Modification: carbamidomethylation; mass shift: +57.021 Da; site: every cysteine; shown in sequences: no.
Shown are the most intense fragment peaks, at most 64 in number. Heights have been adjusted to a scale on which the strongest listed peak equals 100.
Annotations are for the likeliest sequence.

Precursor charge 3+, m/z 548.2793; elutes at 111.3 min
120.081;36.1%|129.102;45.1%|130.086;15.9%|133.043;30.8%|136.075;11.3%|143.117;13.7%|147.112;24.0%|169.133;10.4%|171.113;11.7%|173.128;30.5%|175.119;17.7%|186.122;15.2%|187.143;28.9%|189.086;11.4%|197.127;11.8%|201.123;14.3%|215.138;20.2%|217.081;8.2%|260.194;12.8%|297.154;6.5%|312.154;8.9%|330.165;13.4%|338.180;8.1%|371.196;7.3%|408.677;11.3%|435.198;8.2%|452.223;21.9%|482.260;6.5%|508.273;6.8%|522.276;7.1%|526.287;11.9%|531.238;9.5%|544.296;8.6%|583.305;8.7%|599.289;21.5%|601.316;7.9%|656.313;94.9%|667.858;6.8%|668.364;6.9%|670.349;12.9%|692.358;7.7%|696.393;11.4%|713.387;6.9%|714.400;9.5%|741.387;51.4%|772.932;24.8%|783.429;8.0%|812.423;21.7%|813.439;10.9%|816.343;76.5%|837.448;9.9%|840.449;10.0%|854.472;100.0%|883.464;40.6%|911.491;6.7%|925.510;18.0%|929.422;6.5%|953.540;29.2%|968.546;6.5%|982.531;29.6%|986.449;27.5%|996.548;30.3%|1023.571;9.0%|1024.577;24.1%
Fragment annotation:
175.119 → y1 +R
338.180 → y2 +Y
452.223 → y3 +N
599.289 → y4 +F
656.313 → y5 +G
816.343 → y6 +C
408.677 → y6 2+
929.422 → y7 +L
986.449 → y8 +G
215.138 → b2 +LT
544.296 → b5 +LDT
714.400 → b7 +IG
435.198 → y3-NH3
197.127 → b2-H2O
526.287 → b5-H2O
696.393 → b7-H2O
187.143 → a2
312.154 → TLD-H2O internal
330.165 → TLD internal
120.081 → immonium F
133.043 → immonium C(cam)
136.075 → immonium Y
Match: LTLDTIGLCGFNYR 0.98
Modified residues: only the fixed ones | Calculated mass: 1641.8185 Da | Mass error: -1.5 ppm | Explained intensity: 40% | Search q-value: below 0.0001 | Order taken from the database: L1-T2, L3-T5

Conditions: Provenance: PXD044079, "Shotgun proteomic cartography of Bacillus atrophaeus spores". This sample is of Bacillus atrophaeus ATCC 9372 origin. Sample details: strain: ATCC 9372; material: spores; extract: SDS-PAGE single band, trypsin digest. Enzyme used for proteolysis: trypsin. Instrument of acquisition: Q Exactive HF.